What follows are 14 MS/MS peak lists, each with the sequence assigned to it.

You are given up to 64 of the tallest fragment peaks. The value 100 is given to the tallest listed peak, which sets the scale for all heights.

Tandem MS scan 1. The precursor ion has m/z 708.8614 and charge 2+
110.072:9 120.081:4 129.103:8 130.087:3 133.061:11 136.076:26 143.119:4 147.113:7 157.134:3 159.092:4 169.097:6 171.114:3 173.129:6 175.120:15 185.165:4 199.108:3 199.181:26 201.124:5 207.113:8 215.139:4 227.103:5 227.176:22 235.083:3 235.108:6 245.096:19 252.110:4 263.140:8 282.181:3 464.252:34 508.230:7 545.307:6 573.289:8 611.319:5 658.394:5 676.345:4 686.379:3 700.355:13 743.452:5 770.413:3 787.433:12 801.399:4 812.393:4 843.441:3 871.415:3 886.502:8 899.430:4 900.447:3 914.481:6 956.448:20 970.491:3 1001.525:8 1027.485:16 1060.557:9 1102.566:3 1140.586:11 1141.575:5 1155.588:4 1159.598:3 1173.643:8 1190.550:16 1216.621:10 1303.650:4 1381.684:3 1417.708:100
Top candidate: ILYAGSSNFPGYK 99%
Mods: none; Protein match: General stress protein 69 (yhdN5, A0ABY3Z0L2); Position in protein: 154-166; Neutral mass: 1415.708 Da; Order not fixed by the main ion series: S7-N8, P10-Y12
Peak annotations: 147.11 = y1; 464.25 = y4; 611.32 = y5; 812.39 = y7; 899.43 = y8; 956.45 = y9; 1027.49 = y10; 1190.55 = y11; 227.18 = b2; 129.10 = y1-18; 130.09 = y1-17; 199.18 = a2; 700.36 = parent-17^2; 120.08 = F immonium; 136.08 = Y immonium

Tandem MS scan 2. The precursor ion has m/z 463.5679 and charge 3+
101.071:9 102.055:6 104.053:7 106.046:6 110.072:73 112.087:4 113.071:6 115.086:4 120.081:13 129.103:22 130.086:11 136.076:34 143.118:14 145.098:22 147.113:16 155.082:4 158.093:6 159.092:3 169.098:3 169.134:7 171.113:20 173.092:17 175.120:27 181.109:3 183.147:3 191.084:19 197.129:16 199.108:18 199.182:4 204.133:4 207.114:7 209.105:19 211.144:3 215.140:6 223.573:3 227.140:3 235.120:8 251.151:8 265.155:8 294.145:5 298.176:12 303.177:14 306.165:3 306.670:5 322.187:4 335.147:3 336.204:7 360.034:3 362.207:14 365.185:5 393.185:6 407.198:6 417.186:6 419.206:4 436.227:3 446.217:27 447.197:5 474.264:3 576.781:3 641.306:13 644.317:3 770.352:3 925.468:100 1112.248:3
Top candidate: TAVAYLEPHMEK 99%
Mods: none; Protein match: Methionine synthase (metH, A0ABY3Z9Q1); Position in protein: 716-727; Neutral mass: 1387.682 Da; Order not fixed by the main ion series: V3-L6, P8-H9, M10-E11
Peak annotations: 147.11 = y1; 407.20 = y3; 641.31 = y5; 770.35 = y6; 644.32 = y11^2; 173.09 = b2; 129.10 = y1-18; 130.09 = y1-17; 155.08 = b2-18; 145.10 = a2; 102.06 = E immonium; 104.05 = M immonium; 110.07 = H immonium; 136.08 = Y immonium

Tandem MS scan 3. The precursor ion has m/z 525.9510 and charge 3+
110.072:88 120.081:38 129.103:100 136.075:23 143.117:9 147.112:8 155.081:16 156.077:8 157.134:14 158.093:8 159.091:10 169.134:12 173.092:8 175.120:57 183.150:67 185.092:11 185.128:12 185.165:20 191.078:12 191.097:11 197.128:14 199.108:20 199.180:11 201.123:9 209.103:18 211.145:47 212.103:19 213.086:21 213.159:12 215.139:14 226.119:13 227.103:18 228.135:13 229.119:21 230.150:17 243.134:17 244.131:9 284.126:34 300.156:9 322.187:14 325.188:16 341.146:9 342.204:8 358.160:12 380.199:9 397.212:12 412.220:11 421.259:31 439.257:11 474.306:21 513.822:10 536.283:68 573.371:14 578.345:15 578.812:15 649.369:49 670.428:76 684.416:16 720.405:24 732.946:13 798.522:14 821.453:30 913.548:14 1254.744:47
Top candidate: TKPGELETALDVFR 99%
Mods: none; Protein match: Quinol monooxygenase YgiN (ygiN, A0ABY3YVE9); Position in protein: 10-23; Neutral mass: 1574.831 Da; Order not fixed by the main ion series: T1-K2, P3-E7
Peak annotations: 175.12 = y1; 322.19 = y2; 421.26 = y3; 536.28 = y4; 649.37 = y5; 325.19 = y5^2; 720.41 = y6; 821.45 = y7; 230.15 = b2; 158.09 = y1-17; 284.13 = internal-PGE; 300.16 = internal-GEL; 397.21 = internal-PGEL; 412.22 = internal-KPGE; 120.08 = F immonium

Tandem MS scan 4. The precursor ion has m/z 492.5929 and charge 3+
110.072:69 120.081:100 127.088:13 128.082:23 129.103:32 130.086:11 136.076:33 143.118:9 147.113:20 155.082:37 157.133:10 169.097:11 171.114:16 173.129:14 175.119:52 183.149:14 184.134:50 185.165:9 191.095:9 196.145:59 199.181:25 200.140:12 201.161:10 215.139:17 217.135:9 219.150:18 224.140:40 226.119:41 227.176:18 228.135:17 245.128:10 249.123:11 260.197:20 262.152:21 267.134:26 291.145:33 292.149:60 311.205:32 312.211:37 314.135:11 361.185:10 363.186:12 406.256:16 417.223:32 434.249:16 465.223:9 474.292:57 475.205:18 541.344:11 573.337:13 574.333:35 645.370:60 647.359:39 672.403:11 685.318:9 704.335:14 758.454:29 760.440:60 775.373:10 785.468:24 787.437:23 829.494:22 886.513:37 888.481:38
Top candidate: FVNLNIASFDAHK 90%
Mods: none; Protein match: 3D-(3,5/4)-trihydroxycyclohexane-1,2-dione hydrolase (iolD, A0ABY3Z897); Position in protein: 336-348; Neutral mass: 1474.757 Da; Order not fixed by the main ion series: F1-N3, L4-I6, S8-H12
Peak annotations: 147.11 = y1; 704.34 = y6; 775.37 = y7; 361.19 = b3; 129.10 = y1-18; 130.09 = y1-17; 219.15 = a2; 110.07 = H immonium; 120.08 = F immonium

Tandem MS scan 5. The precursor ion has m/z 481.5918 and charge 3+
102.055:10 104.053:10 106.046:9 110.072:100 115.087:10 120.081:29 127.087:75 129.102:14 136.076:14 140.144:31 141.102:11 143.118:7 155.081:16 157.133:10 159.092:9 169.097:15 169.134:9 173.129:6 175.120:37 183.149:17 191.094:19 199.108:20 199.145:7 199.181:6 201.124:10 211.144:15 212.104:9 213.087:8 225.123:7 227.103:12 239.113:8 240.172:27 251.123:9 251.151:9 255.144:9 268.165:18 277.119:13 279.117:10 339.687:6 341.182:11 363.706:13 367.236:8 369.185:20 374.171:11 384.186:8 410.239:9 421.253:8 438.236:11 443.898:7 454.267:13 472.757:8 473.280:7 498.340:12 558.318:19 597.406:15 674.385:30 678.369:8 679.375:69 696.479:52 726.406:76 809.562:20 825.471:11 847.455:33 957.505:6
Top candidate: LPEFMVPAHFVR 99%
Mods: none; Protein match: Dimodular nonribosomal peptide synthase (dhbF17, A0ABY3ZHH2); Position in protein: 932-943; Neutral mass: 1441.754 Da; Order not fixed by the main ion series: E3-M5, P7-A8, F10-V11
Peak annotations: 175.12 = y1; 421.25 = y3; 558.32 = y4; 726.41 = y6; 363.71 = y6^2; 825.47 = y7; 443.90 = y11^3; 211.14 = b2; 183.15 = a2; 268.17 = internal-VPA; 374.17 = internal-PEF; 102.06 = E immonium; 104.05 = M immonium; 110.07 = H immonium; 120.08 = F immonium

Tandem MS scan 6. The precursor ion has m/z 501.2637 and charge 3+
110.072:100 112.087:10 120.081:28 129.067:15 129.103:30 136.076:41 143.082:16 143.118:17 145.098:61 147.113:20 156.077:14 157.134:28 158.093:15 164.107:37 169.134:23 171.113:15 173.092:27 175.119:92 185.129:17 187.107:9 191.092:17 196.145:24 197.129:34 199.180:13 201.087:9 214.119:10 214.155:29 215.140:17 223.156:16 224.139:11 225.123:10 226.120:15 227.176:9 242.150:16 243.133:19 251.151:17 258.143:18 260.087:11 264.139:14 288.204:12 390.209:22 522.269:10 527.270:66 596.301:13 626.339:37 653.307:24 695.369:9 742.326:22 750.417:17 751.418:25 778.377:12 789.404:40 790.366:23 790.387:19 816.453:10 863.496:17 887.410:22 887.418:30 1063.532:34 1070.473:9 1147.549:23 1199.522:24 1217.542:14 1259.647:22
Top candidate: QILGSDVYVHQSR 99%
Mods: none; Neutral mass: 1500.769 Da; Order not fixed by the main ion series: Q1-I2, G4-V7, Q11-S12
Peak annotations: 175.12 = y1; 390.21 = y3; 527.27 = y4; 264.14 = y4^2; 626.34 = y5; 789.40 = y6; 1147.55 = y10; 242.15 = b2; 158.09 = y1-17; 224.14 = b2-18; 225.12 = b2-17; 596.30 = b6-18; 695.37 = b7-18; 214.16 = a2; 260.09 = internal-GSD; 110.07 = H immonium; 112.09 = R-17 immonium; 136.08 = Y immonium

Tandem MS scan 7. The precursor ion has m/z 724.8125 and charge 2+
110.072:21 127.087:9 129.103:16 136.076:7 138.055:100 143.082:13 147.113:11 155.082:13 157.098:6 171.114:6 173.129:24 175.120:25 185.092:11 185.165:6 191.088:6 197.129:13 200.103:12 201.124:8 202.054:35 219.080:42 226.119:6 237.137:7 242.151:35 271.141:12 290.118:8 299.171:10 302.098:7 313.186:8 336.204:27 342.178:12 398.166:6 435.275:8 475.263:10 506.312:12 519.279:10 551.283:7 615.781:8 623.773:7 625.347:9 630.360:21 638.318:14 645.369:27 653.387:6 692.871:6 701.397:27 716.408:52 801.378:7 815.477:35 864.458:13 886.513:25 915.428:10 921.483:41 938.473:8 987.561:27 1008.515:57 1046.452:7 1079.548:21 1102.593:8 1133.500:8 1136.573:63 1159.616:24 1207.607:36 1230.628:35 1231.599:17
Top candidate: AM[+15.9949]PSMNYSFQEK 90%
Mods: oxidation on M2; Protein match: Multifunctional 2-oxoglutarate metabolism enzyme (kgd, A0ABY3YYC2); Position in protein: 233-244; Neutral mass: 1447.610 Da; Order not fixed by the main ion series: A1-M2, F9-E11
Peak annotations: 147.11 = y1; 551.28 = y4; 638.32 = y5; 801.38 = y6; 915.43 = y7; 1046.45 = y8; 1133.50 = y9; 615.78 = y10^2; 219.08 = b2; 129.10 = y1-18; 155.08 = b2-64; 191.09 = a2; 136.08 = Y immonium

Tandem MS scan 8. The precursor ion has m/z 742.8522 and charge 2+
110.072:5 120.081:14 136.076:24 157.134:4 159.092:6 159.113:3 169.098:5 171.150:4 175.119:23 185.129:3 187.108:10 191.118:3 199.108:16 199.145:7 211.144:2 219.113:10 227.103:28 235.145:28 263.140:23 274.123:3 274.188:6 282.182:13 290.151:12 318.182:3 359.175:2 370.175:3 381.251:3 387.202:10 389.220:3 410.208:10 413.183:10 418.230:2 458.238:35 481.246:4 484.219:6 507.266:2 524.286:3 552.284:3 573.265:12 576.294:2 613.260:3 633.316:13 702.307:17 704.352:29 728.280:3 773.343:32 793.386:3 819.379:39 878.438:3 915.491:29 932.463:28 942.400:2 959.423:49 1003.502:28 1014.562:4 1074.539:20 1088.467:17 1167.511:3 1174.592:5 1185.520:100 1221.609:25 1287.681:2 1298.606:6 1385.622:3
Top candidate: VSLPEWAEDAPDR 99%
Mods: none; Protein match: Prolyl endopeptidase (SRIMR7_18080, A0ABY3Z171); Position in protein: 40-52; Neutral mass: 1483.690 Da; Order not fixed by the main ion series: V1-S2, P11-D12
Peak annotations: 175.12 = y1; 387.20 = y3; 458.24 = y4; 573.27 = y5; 702.31 = y6; 773.34 = y7; 959.42 = y8; 1088.47 = y9; 1185.52 = y10; 1298.61 = y11; 187.11 = b2; 370.18 = y3-17; 942.40 = y8-17; 1167.51 = y10-18; 169.10 = b2-18; 282.18 = b3-18; 159.11 = a2; 199.11 = internal-PE-28; 211.14 = internal-LP; 227.10 = internal-PE; 413.18 = internal-PEW; 484.22 = internal-PEWA; 613.26 = internal-PEWAE; 159.09 = W immonium

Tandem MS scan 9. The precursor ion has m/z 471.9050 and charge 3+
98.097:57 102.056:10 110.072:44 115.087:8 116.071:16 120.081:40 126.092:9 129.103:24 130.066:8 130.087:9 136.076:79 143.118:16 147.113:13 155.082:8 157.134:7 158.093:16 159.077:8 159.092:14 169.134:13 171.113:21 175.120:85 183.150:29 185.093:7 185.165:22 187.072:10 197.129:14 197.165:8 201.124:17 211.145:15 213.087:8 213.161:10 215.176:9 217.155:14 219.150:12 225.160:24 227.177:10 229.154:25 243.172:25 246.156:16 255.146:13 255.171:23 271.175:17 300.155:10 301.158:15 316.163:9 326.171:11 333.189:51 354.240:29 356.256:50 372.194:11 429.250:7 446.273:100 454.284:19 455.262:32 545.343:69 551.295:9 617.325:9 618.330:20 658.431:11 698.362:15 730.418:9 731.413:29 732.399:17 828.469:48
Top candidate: YNGEEYLVLSAR 99%
Mods: none; Protein match: Co-chaperonin GroES (groS1, A0ABY3Z3U8); Position in protein: 83-94; Neutral mass: 1412.693 Da; Order not fixed by the main ion series: Y1-Y6
Peak annotations: 175.12 = y1; 246.16 = y2; 333.19 = y3; 446.27 = y4; 545.34 = y5; 658.43 = y6; 158.09 = y1-17; 316.16 = y3-17; 429.25 = y4-17; 102.06 = E immonium; 136.08 = Y immonium

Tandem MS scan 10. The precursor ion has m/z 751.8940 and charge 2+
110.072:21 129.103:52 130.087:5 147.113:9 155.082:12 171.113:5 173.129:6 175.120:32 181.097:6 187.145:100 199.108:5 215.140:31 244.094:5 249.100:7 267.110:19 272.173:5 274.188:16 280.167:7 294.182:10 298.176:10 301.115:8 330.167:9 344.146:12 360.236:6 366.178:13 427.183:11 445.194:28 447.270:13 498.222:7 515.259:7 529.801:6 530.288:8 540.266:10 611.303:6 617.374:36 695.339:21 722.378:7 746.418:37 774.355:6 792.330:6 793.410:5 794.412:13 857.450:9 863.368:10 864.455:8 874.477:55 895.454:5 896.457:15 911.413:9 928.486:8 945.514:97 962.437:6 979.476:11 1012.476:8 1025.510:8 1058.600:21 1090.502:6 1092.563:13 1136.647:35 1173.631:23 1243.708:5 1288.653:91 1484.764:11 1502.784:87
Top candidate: TIDDLAQEGLSGKR 99%
Mods: none; Protein match: Phosphoglycerate kinase (pgk, A0ABY3ZB14); Position in protein: 3-16; Neutral mass: 1501.773 Da; Order not fixed by the main ion series: T1-I2, G9-L10, G12-K13
Peak annotations: 175.12 = y1; 360.24 = y3; 447.27 = y4; 617.37 = y6; 746.42 = y7; 874.48 = y8; 945.51 = y9; 1058.60 = y10; 529.80 = y10^2; 1173.63 = y11; 1288.65 = y12; 215.14 = b2; 330.17 = b3; 445.19 = b4; 857.45 = y8-17; 928.49 = y9-17; 427.18 = b4-18; 540.27 = b5-18; 611.30 = b6-18; 187.15 = a2; 1502.78 = parent; 171.11 = internal-GL; 344.15 = internal-IDD

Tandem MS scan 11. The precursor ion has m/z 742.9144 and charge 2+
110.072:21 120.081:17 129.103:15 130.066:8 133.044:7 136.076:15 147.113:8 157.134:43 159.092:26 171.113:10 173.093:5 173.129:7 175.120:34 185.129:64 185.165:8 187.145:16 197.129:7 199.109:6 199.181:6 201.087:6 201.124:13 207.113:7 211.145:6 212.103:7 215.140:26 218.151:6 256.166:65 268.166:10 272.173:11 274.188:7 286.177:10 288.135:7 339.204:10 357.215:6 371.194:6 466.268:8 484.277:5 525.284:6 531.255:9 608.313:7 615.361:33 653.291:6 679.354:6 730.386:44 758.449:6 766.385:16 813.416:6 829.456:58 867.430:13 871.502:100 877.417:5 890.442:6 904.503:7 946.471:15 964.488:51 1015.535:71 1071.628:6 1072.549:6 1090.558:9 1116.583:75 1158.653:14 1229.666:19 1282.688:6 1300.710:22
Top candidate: AIALTWVDNAGVVR 99%
Mods: none; Protein match: Glutamine synthetase (glnA1, A0ABY3YU97); Position in protein: 26-39; Neutral mass: 1483.814 Da; Order not fixed by the main ion series: A1-I2, N9-V12
Peak annotations: 175.12 = y1; 274.19 = y2; 615.36 = y6; 730.39 = y7; 829.46 = y8; 1015.54 = y9; 1116.58 = y10; 1229.67 = y11; 1300.71 = y12; 185.13 = b2; 256.17 = b3; 1282.69 = y12-18; 157.13 = a2; 187.15 = internal-LT-28; 197.13 = internal-LT-18; 215.14 = internal-LT; 268.17 = internal-ALT-18; 286.18 = internal-ALT; 288.14 = internal-TW; 159.09 = W immonium

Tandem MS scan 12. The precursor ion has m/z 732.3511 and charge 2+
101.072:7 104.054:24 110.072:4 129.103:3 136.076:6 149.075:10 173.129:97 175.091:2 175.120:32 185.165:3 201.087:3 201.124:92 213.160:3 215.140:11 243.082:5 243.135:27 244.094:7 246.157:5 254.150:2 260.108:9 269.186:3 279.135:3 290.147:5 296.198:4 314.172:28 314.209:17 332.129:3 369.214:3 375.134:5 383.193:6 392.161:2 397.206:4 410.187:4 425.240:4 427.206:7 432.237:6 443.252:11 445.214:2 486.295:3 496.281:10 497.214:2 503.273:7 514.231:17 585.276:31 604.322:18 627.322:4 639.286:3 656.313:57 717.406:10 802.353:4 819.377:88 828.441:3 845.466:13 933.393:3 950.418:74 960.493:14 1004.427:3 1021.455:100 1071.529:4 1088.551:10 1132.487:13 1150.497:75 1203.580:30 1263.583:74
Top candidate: TVLEAMYAASHDR 99%
Mods: none; Protein match: 3-hydroxybutyryl-CoA dehydrogenase (mmgB1, A0ABY3YV66); Position in protein: 271-283; Neutral mass: 1462.688 Da; Order not fixed by the main ion series: T1-V2, A9-S10
Peak annotations: 175.12 = y1; 290.15 = y2; 427.21 = y3; 585.28 = y5; 656.31 = y6; 819.38 = y7; 950.42 = y8; 1021.46 = y9; 1150.50 = y10; 1263.58 = y11; 201.12 = b2; 314.21 = b3; 443.25 = b4; 497.21 = y4-17; 639.29 = y6-17; 802.35 = y7-17; 933.39 = y8-17; 1004.43 = y9-17; 1132.49 = y10-18; 296.20 = b3-18; 425.24 = b4-18; 496.28 = b5-18; 627.32 = b6-18; 173.13 = a2; 185.17 = internal-VL-28; 201.09 = internal-EA; 213.16 = internal-VL; 215.14 = internal-LE-28; 243.14 = internal-LE; 314.17 = internal-LEA; 332.13 = internal-EAM; 445.21 = internal-LEAM; 104.05 = M immonium; 110.07 = H immonium; 136.08 = Y immonium

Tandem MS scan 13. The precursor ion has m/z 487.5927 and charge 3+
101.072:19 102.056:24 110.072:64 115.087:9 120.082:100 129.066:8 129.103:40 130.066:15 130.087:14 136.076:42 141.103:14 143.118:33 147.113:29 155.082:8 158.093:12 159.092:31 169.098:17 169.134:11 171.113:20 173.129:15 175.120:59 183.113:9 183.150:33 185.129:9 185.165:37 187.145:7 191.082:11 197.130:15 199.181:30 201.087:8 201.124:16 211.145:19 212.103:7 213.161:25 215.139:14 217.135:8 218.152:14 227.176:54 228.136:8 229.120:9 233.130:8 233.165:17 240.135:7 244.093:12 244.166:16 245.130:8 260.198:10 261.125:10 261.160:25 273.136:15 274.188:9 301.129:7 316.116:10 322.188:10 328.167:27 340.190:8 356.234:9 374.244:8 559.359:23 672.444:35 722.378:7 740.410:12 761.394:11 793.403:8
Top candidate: AGTVELPAEIFDAK 90%
Mods: none; Protein match: Large ribosomal subunit protein uL4 (rplD, A0ABY3Z4Y5); Position in protein: 14-27; Neutral mass: 1459.756 Da; Order not fixed by the main ion series: A1-G2, T3-P7, E9-D12
Peak annotations: 147.11 = y1; 218.15 = y2; 722.38 = y6; 793.40 = y7; 129.07 = b2; 129.10 = y1-18; 130.09 = y1-17; 201.12 = y2-17; 212.10 = b3-18; 101.07 = a2; 102.06 = E immonium; 120.08 = F immonium

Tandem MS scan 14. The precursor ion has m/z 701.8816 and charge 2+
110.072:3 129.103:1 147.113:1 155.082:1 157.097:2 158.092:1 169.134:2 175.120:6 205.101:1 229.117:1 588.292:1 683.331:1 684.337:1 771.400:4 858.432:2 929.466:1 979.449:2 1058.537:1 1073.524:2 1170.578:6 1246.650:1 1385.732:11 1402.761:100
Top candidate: RGGGPYNTALALGR 90%
Mods: none; Protein match: 2-dehydro-3-deoxygluconokinase (kdgK4, A0ABY3ZB61); Position in protein: 32-45; Neutral mass: 1401.749 Da; Order not fixed by the main ion series: G2-Y6, N7-A11, L12-G13
Peak annotations: 175.12 = y1; 1246.65 = y13; 588.29 = b6; 1058.54 = b11; 158.09 = y1-17; 1402.76 = parent

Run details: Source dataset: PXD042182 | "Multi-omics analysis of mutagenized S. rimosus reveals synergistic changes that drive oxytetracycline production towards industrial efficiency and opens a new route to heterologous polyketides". Sample origin: Streptomyces rimosus subsp. rimosus. Protein digestion was performed with trypsin. The mass spectrometer used for acquisition was Q Exactive HF. Processing: isotope clusters collapsed and converted to charge 1; other peaks left as measured.